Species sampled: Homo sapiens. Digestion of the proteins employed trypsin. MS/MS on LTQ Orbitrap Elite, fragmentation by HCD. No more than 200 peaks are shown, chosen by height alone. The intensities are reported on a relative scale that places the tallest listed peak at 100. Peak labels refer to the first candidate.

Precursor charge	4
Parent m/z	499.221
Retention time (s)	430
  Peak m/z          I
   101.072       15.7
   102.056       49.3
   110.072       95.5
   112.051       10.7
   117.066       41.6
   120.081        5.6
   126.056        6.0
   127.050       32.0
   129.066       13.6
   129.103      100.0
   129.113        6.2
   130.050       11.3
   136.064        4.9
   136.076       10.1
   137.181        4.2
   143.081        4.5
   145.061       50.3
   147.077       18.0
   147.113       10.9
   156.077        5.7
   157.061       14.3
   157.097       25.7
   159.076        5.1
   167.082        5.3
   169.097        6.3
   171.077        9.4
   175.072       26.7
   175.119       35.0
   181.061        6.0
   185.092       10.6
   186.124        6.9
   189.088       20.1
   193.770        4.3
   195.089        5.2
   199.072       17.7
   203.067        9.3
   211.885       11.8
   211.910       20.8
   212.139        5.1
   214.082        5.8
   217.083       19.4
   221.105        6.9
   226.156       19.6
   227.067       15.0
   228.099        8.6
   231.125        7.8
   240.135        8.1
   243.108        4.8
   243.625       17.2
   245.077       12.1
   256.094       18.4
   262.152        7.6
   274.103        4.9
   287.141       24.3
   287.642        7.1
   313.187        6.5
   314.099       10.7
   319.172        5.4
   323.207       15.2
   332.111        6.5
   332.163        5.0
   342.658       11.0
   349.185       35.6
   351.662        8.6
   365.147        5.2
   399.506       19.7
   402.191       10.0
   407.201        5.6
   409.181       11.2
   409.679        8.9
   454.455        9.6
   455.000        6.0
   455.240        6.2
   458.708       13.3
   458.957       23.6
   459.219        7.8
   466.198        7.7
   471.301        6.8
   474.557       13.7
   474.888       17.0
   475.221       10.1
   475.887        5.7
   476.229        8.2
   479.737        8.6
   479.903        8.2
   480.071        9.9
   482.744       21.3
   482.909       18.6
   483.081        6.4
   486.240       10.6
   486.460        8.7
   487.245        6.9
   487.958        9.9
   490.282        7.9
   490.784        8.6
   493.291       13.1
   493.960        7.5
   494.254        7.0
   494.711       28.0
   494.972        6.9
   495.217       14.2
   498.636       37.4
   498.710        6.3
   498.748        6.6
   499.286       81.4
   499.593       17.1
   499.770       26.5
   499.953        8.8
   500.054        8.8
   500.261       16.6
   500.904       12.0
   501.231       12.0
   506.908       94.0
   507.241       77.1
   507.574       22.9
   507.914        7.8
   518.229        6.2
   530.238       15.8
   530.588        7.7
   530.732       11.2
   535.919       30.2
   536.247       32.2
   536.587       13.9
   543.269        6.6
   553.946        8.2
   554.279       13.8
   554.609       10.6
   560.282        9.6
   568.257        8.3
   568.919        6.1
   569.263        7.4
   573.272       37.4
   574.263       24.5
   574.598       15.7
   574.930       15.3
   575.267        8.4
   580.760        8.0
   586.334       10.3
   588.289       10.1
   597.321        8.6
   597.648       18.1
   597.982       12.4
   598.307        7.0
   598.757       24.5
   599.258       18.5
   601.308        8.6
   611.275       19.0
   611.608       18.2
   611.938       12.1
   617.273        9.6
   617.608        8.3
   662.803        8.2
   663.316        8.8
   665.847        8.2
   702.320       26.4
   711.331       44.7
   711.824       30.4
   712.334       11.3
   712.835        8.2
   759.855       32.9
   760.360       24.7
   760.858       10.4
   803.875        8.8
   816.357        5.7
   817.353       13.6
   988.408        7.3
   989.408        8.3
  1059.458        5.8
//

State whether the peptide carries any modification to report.
Yes. Mods: deamidation on N13.

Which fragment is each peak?
101.07 is int(AG-CO), 102.06 is immonium E, 110.07 is immonium H, 117.07 is a2, 127.05 is b2-H2O, 129.07 is int(AG), 129.11 is immonium R, 145.06 is b2, 147.08 is int(SS-CO), 157.06 is int(SS-H2O), 157.10 is int(SP-CO), 167.08 is int(SP-H2O), 175.07 is int(SS), 175.12 is y1, 185.09 is int(SP), 189.09 is int(SE-CO), 199.07 is int(SE-H2O), 203.07 is int(DS), 217.08 is int(SE), 226.16 is int(PK), 227.07 is int(ED-H2O), 243.11 is int(AGN), 243.63 is y4++, 245.08 is int(ED), 256.09 is b3-H2O, 262.15 is y2, 274.10 is b3, 287.14 is y5++, 287.64 is y5++ M+1, 314.10 is int(SED-H2O), 323.21 is int(PPK), 332.11 is int(SED), 332.16 is y3-NH3, 342.66 is y6-H2O++, 349.19 is y3, 351.66 is y6++, 399.51 is y11+++, 409.18 is y7++, 409.68 is y7++ M+1, 466.20 is y8++, 474.56 is y13+++, 474.89 is y13+++ M+1, 475.22 is y13+++ M+2, 486.24 is y4, 487.25 is y4 M+1, 494.71 is y9++, 494.97 is p-NH3++++, 495.22 is y9++ M+1, 506.91 is y14+++, 507.24 is y14+++ M+1, 507.57 is y14+++ M+2, 535.92 is y15+++, 573.27 is y5, 574.26 is y16+++, 574.60 is y16+++ M+1, 574.93 is y16+++ M+2, 575.27 is y16+++ M+3, 580.76 is b12-NH3++, 598.76 is y11++, 599.26 is y11++ M+1, 617.27 is y17+++, 617.61 is y17+++ M+1, 662.80 is y12++, 702.32 is y6, 711.33 is y13++, 759.86 is y14++, 760.36 is y14++ M+1, 760.86 is y14++ M+2, 817.35 is y7, 988.41 is y9, 989.41 is y9 M+1, 1059.46 is y10

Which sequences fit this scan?
GSEDSPPKHAGNN[Deamidated]ESHSSR 95%